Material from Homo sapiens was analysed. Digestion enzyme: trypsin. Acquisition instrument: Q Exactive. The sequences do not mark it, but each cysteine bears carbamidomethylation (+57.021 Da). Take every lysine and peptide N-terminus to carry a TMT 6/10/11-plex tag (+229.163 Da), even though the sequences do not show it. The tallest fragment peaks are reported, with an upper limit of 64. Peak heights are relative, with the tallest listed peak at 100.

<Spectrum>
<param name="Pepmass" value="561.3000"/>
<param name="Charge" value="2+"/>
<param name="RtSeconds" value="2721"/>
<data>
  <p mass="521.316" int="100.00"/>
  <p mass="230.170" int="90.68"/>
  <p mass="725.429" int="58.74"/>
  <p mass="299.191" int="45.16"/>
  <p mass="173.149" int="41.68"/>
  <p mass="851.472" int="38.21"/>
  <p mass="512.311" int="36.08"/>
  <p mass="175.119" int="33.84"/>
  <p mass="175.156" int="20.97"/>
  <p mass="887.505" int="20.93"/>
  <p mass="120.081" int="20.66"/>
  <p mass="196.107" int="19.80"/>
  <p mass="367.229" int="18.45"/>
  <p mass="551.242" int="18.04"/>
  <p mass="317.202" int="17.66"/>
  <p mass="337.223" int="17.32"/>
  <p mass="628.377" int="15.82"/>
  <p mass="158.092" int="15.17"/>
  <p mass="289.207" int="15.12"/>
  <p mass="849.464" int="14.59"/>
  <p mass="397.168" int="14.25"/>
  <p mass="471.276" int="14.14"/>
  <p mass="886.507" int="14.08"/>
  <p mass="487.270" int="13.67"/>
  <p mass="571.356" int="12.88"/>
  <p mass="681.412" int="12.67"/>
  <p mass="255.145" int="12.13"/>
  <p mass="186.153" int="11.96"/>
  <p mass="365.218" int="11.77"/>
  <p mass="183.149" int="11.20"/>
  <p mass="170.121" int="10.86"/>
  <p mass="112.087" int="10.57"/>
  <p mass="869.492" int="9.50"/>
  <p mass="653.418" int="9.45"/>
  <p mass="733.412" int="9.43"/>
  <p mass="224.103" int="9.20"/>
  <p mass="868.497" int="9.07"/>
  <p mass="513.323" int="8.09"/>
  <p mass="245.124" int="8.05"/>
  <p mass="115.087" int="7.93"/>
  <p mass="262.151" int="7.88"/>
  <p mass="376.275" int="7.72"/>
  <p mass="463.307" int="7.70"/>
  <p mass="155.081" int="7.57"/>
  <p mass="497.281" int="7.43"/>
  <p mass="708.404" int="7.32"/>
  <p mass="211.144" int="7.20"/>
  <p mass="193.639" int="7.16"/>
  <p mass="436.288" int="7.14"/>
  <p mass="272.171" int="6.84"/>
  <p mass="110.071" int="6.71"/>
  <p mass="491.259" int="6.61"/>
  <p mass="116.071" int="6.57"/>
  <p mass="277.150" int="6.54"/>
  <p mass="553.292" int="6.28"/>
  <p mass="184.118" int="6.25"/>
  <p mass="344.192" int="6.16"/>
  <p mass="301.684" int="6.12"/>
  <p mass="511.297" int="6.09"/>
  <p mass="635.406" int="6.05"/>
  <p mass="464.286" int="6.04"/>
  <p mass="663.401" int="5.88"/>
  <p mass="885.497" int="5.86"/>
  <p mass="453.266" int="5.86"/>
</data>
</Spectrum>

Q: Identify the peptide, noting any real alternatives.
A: S(+79.97)PGPIVSR [0.99]

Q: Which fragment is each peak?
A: 112.087 [Imm-R-NH3], 158.092 [y1-NH3], 175.119 [y1], 230.170 [intact tag], 245.124 [y2-NH3], 262.151 [y2], 344.192 [y3-NH3], 365.218 [internal-PGPI], 397.168 [b1], 453.266 [b3-H3PO4], 464.286 [internal-PGPIV], 512.311 [p-H3PO4^2], 551.242 [b3], 571.356 [y5], 628.377 [y6], 663.401 [b5-H3PO4], 708.404 [y7-NH3], 725.429 [y7]

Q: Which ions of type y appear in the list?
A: y1, y2, y5, y6 and y7.